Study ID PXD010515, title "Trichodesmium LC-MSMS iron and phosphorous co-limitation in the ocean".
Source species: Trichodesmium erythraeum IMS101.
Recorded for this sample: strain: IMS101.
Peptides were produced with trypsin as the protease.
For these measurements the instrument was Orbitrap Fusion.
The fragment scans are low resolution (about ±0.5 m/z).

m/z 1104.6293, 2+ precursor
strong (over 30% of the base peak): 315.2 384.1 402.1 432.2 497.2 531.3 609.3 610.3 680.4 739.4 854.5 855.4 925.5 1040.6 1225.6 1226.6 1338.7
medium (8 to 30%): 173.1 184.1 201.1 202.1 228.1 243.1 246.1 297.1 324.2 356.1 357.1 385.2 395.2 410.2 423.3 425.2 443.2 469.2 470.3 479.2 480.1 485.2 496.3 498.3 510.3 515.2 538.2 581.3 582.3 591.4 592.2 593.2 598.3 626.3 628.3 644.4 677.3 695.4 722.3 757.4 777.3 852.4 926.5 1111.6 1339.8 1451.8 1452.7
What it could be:
* SINSILEIINADAPLLVADVK, confident
Molecular formula: C99H170N24O32
Calculated monoisotopic mass: 2207.2413 Da
Matched intensity: 59%
Protein's organism: Trichodesmium erythraeum
Interpreted peaks:
- y2, 246.1
- y4, 432.2
- y5, 531.3
- y6, 644.4
- y8, 854.5
- y9, 925.5
- y10, 1040.6
- y11, 1111.6
- y12, 1225.6
- y13, 1338.7
- b2, 201.1
- b3, 315.2
- b4, 402.1
- b5, 515.2
- b6, 628.3
- y2-18, 228.1
- y6-18, 626.3
- b2-17, 184.1
- b3-18, 297.1
- b4-18, 384.1
- b5-18, 497.2
- b7-18, 739.4
- b8-18, 852.4
- a2, 173.1
- b7 or y7, 757.4
- y14 or b14, 1451.8
- y8 M+1, 855.4
- y9 M+1, 926.5
- y12 M+1, 1226.6
- y13 M+1, 1339.8